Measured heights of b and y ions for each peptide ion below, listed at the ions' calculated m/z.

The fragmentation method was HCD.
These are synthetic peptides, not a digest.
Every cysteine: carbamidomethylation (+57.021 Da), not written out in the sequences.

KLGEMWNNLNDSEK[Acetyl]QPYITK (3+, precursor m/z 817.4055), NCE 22
(147.113, 1300) = y1,(248.160, 4800) = y2,(299.208, 200) = b3,(361.245, 1400) = y3,(428.250, 400) = b4,(460.266, 500) = y7++
(487.232, 1500) = b8++,(524.787, 400) = y8++,(543.774, 1200) = b9++,(559.291, 1000) = b5,(568.303, 1600) = y9++,(600.795, 700) = b10++
(621.361, 10000) = y5,(625.817, 900) = y10++,(658.309, 1200) = b11++,(682.838, 1000) = y11++,(701.825, 900) = b12++,(739.380, 800) = y12++
(745.370, 1300) = b6,(749.419, 3701) = y6,(766.346, 600) = b13++,(796.402, 300) = y13++,(851.399, 2400) = b14++,(859.413, 800) = b7
(915.428, 4700) = b15++,(919.525, 4199) = y7,(946.463, 500) = y15++,(963.954, 300) = b16++,(973.456, 2700) = b8,(1045.486, 1300) = b17++
(1048.567, 2000) = y8,(1086.540, 2000) = b9,(1102.028, 1700) = b18++,(1135.599, 2400) = y9,(1152.552, 1000) = b19++,(1200.583, 900) = b10
(1250.626, 2500) = y10,(1315.610, 1200) = b11,(1364.669, 3101) = y11,(1402.642, 300) = b12,(1531.685, 1100) = b13,(1829.849, 300) = b15

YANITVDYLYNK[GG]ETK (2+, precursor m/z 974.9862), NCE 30
(147.113, 300) = y1,(235.108, 2700) = b2,(248.160, 800) = y2,(349.151, 10000) = b3,(377.203, 400) = y3,(462.235, 1500) = b4
(563.282, 1100) = b5,(619.341, 1400) = y4,(662.351, 400) = b6,(733.384, 2800) = y5,(744.372, 500) = y11++,(777.378, 600) = b7
(800.914, 300) = y12++,(857.936, 300) = y13++,(896.447, 5298) = y6,(940.441, 300) = b8,(1009.531, 3401) = y7,(1053.525, 300) = b9
(1172.595, 3701) = y8,(1287.622, 7700) = y9,(1386.690, 4399) = y10,(1487.738, 7300) = y11,(1600.822, 600) = y12,(1714.865, 200) = y13

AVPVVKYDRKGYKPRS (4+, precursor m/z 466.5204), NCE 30
(171.113, 1100) = b2,(331.198, 100) = y8+++,(359.204, 500) = y3,(418.243, 200) = y7++,(466.593, 700) = y11+++,(496.293, 400) = y8++
(499.616, 1500) = y12+++,(532.639, 1300) = y13+++,(553.807, 200) = y9++,(564.990, 10000) = y14+++,(635.339, 1100) = y10++,(699.386, 1300) = y11++
(748.920, 2300) = y12++,(798.454, 400) = y13++

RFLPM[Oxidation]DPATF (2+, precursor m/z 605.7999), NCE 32
(166.086, 4900) = y1,(267.134, 5498) = y2,(304.177, 800) = b2,(331.178, 500) = b5++,(388.692, 1500) = b6++,(417.261, 7002) = b3
(435.224, 1000) = y4,(437.218, 2000) = b7++,(472.737, 200) = b8++,(523.260, 700) = b9++,(550.251, 200) = y5,(661.349, 1300) = b5
(776.376, 10000) = b6,(794.339, 800) = y7,(873.429, 300) = b7,(944.466, 4700) = b8,(1045.514, 900) = b9

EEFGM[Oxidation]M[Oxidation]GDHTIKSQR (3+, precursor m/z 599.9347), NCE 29
(175.119, 500) = y1,(259.092, 3601) = b2,(259.656, 200) = y4++,(316.198, 300) = y5++,(366.722, 600) = y6++,(390.210, 1200) = y3
(435.251, 1899) = y7++,(492.765, 300) = y8++,(518.305, 1899) = y4,(521.275, 3401) = y9++,(594.793, 5000) = y10++,(631.389, 900) = y5
(668.311, 2200) = y11++,(696.822, 10000) = y12++,(732.436, 900) = y6,(770.356, 8301) = y13++,(834.877, 400) = y14++,(869.495, 700) = y7
(1041.544, 100) = y9

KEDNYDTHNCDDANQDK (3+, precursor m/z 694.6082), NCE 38
(147.113, 6502) = y1,(258.145, 1751) = b2,(262.140, 7753) = y2,(373.172, 10000) = b3,(383.156, 250) = b6++,(390.198, 2251) = y3
(487.215, 2500) = b4,(502.209, 500) = b8++,(504.241, 3251) = y4,(559.231, 1250) = b9++,(575.278, 4002) = y5,(608.736, 2251) = y10++
(650.278, 1000) = b5,(659.260, 1000) = y11++,(690.305, 2500) = y6,(696.760, 500) = b11++,(716.773, 500) = y12++,(754.273, 2500) = b12++
(765.305, 3001) = b6,(789.792, 1000) = b13++,(805.332, 2001) = y7,(846.813, 750) = b14++,(866.353, 2001) = b7,(912.840, 500) = y15++
(965.363, 2251) = y8,(1003.412, 750) = b8,(1079.406, 3752) = y9,(1216.465, 500) = y10,(1317.512, 250) = y11

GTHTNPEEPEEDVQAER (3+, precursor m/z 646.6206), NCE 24
(175.119, 200) = y1,(296.135, 100) = b3,(301.666, 100) = y5++,(304.162, 300) = y2,(304.643, 300) = b6++,(369.164, 900) = b7++
(375.199, 800) = y3,(397.183, 200) = b4,(423.701, 100) = y7++,(433.686, 1600) = b8++,(482.212, 400) = b9++,(503.257, 1300) = y4
(511.226, 1100) = b5,(536.749, 10000) = y9++,(546.733, 400) = b10++,(601.270, 300) = y10++,(602.326, 600) = y5,(608.279, 100) = b6
(611.255, 300) = b11++,(668.768, 500) = b12++,(714.318, 300) = y12++,(717.353, 1400) = y6,(718.302, 400) = b13++,(737.321, 1200) = b7
(782.332, 200) = b14++,(846.395, 1500) = y7,(866.364, 4800) = b8,(975.438, 600) = y8,(1072.491, 2800) = y9,(1092.459, 200) = b10
(1201.533, 400) = y10,(1336.529, 100) = b12

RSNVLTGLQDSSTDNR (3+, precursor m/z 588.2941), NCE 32
(175.119, 500) = y1,(285.672, 500) = b5++,(289.162, 3501) = y2,(336.195, 400) = b6++,(340.154, 100) = y6++,(358.183, 400) = b3
(364.706, 200) = b7++,(404.189, 800) = y3,(421.248, 300) = b8++,(457.252, 3799) = b4,(461.697, 200) = y8++,(505.237, 1801) = y4
(542.791, 200) = b10++,(570.336, 3201) = b5,(592.269, 2700) = y5,(671.383, 2200) = b6,(679.301, 4700) = y6,(728.405, 10000) = b7
(794.328, 6802) = y7,(841.489, 3799) = b8,(922.386, 3301) = y8,(969.548, 600) = b9,(1035.470, 200) = y9,(1084.575, 300) = b10
(1092.492, 600) = y10,(1193.539, 300) = y11

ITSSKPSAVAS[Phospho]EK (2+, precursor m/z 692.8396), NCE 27
(147.113, 1200) = y1,(215.139, 2400) = b2,(276.155, 1400) = y2,(389.203, 1600) = b4,(443.154, 900) = y3,(514.191, 700) = y4
(517.298, 3799) = b5,(542.258, 400) = y10++,(585.774, 3501) = y11++,(636.298, 3201) = y12++,(868.381, 10000) = y8,(871.488, 1899) = b9
(942.525, 900) = b10,(996.476, 600) = y9,(1170.540, 2200) = y11